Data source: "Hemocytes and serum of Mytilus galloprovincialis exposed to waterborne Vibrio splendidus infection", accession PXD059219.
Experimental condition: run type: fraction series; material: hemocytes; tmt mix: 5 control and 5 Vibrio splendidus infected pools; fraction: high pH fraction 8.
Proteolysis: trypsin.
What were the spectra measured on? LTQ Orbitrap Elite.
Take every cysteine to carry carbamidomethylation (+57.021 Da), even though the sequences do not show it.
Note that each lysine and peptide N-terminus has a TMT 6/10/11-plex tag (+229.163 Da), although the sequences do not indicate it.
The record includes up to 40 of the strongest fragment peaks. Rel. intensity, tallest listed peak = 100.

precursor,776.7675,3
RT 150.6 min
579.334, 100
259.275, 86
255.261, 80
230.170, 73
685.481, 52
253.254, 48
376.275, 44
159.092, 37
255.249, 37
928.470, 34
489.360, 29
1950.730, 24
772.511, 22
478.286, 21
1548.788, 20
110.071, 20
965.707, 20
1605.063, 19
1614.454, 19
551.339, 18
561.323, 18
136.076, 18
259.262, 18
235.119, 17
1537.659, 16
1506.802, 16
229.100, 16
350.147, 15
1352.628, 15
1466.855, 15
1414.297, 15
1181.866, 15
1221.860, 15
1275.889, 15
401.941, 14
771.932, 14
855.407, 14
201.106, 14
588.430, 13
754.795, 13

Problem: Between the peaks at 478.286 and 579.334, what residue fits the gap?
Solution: The two peaks differ by 101.048; this matches threonine (T), residue mass 101.048.

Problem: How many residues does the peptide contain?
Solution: A total of 16 residues.

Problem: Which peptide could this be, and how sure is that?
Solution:
* FTTPHDPMWLTSPVLK (0.99)

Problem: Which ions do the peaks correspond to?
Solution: 110.071 = immonium H | 159.092 = immonium W | 230.170 = tag ion | 350.147 = int(PHD) | 376.275 = y1 | 478.286 = b2 | 489.360 = y2 | 551.339 = a3 | 561.323 = b3-H2O | 579.334 = b3 | 588.430 = y3 | 685.481 = y4 | 772.511 = y5 | 928.470 = b6

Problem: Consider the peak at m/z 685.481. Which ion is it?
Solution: The peak at m/z 685.481 comes from y4, that is, the last 4 residues (PVLK), charge 1+.